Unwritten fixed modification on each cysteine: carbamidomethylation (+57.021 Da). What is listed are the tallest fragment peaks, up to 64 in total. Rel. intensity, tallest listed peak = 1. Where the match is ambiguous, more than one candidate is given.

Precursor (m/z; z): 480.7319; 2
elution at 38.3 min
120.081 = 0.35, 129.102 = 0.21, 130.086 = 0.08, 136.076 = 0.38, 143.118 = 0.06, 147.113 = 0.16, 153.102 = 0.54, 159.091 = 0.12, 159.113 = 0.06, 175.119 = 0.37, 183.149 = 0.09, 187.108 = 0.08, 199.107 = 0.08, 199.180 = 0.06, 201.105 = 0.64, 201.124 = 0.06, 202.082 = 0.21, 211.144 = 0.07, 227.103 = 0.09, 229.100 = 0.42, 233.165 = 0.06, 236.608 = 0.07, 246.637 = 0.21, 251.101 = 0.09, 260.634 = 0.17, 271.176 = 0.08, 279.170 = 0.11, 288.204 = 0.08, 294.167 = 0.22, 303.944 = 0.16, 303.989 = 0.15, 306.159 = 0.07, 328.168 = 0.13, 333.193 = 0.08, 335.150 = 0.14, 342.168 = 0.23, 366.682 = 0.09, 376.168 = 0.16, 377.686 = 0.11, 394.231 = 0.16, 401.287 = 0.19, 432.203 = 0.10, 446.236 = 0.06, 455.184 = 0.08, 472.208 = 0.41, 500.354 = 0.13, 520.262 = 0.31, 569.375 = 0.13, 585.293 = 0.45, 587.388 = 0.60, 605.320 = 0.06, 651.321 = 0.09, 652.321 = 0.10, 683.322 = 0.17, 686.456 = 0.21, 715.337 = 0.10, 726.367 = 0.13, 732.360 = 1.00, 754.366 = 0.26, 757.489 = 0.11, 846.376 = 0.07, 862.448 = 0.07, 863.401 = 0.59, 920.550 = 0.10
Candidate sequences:
1. PMFLHCR (very strong)
Molecular formula: C42H65N13O9S2 | Monoisotopic mass: 959.4470 Da | Mass error: +2.4 ppm | Intensity explained: 41% | Cleavages seen: 6 of 6 | From protein: Deoxyribonuclease TATDN1 (TATDN1, Q6P1N9) | Protein positions: 145-151 | Measured neutral mass: 959.449 Da | Termini: one end was not made by the enzyme
Labelled peaks: 732.360 [y5], 201.105 [a2], 863.401 [y6], 585.293 [y4], 229.100 [b2], 472.208 [y3], 175.119 [y1], 120.081 [F immonium], 376.168 [b3], 335.150 [y2], 715.337 [y5-NH3], 432.203 [y6^2], 366.682 [y5^2], 455.184 [y3-NH3], 846.376 [y6-NH3]

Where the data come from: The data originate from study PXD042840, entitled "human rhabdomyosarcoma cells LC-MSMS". The sample under study is from Homo sapiens. Experimental condition: strain: RD cell line; EV-A71 strain H; material: cells; medium: DMEM with 2% FBS; treatment: EV-A71 infection + Pien Tze Huang; dose: 20 µg/mL Pien Tze Huang; MOI 0.01; time: 24 h. Enzyme: trypsin. Run on Q Exactive HF, fragmented with HCD.